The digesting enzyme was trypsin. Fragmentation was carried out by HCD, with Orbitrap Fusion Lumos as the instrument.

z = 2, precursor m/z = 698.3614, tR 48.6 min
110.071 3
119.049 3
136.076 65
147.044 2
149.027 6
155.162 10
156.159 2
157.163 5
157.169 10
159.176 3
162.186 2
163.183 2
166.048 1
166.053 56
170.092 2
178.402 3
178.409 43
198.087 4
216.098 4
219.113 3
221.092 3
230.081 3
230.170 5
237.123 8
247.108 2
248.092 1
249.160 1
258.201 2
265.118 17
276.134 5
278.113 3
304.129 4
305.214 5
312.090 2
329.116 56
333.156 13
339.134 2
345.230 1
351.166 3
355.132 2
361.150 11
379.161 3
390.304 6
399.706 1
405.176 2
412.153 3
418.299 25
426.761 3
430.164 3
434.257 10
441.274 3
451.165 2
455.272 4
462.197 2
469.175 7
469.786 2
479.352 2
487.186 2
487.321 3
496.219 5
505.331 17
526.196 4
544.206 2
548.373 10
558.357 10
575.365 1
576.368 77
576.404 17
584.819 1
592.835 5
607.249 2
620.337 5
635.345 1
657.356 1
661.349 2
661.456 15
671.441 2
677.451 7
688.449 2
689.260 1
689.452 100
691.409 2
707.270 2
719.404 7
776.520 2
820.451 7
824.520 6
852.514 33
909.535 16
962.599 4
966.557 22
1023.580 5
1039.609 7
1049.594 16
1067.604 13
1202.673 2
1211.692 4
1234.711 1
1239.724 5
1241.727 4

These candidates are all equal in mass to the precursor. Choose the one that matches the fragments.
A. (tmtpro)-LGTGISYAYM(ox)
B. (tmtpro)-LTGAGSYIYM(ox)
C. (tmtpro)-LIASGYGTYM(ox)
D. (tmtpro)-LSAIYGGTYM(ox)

(tmtpro)-LSAIYGGTYM(ox) (D). b and y ions that find a matching peak: 5 for A, 5 for B, 10 for C and 14 for D.

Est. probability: 99%
Annotated peaks:
136.076 → Imm-Y
166.053 → y1
198.087 → internal GGT-H2O
216.098 → internal GGT
221.092 → internal YG
265.118 → y2-CH4SO
278.113 → internal YGG
305.214 → whole tag
329.116 → y2
379.161 → internal YGGT
390.304 → a1
412.153 → y3-H2O
418.299 → b1
430.164 → y3
469.175 → y4-H2O
487.186 → y4
487.321 → b2-H2O
505.331 → b2
526.196 → y5-H2O
544.206 → y5
548.373 → a3
558.357 → b3-H2O
576.368 → b3
661.456 → a4
671.441 → b4-H2O
689.260 → y6-H2O
689.452 → b4
707.270 → y6
824.520 → a5
852.514 → b5
909.535 → b6
966.557 → b7
1039.609 → a8
1049.594 → b8-H2O
1067.604 → b8